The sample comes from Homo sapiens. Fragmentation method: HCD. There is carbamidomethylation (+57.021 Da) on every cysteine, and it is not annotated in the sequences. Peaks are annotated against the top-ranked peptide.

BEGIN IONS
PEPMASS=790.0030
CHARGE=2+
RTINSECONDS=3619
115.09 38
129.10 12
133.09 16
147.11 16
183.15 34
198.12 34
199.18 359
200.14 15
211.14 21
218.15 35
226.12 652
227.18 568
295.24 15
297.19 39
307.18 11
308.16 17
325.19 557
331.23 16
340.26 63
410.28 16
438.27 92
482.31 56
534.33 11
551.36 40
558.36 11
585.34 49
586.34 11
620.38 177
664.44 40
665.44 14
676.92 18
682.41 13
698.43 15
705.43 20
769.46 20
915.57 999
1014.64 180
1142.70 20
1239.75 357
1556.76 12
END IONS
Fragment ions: 915.57 = y8+, 226.12 = int(PQ), 227.18 = b2+, 325.19 = int(PQV), 199.18 = a2+, 1239.75 = y11+, 1014.64 = y9+, 620.38 = y11++, 438.27 = int(IPQV), 340.26 = b3+, 585.34 = int(PLFNI), 664.44 = b6+, 218.15 = y2+, 183.15 = int(IP-CO), 198.12 = int(PQ-CO), 211.14 = int(IP), 705.43 = y6+, 1142.70 = y10+, 676.92 = y12++, 331.23 = y3+, 147.11 = y1+, 698.43 = int(PLFNIL), 200.14 = y2-H2O+, 129.10 = y1-H2O+, 558.36 = y5+
Putative peptide: LIIPQVPLFNILAK
Certainty: 99%
Elemental formula: C78H131N17O17 | Calculated monoisotopic mass: 1577.9909 Da | Mass error: +0.4 ppm | Explained intensity: 93% | Source protein: Ubiquitin carboxyl-terminal hydrolase 39 (USP39, Q53GS9) | Species: Homo sapiens | Observed mass: 1577.991 Da | Residues the ladder does not order: P7-L8, N10-I11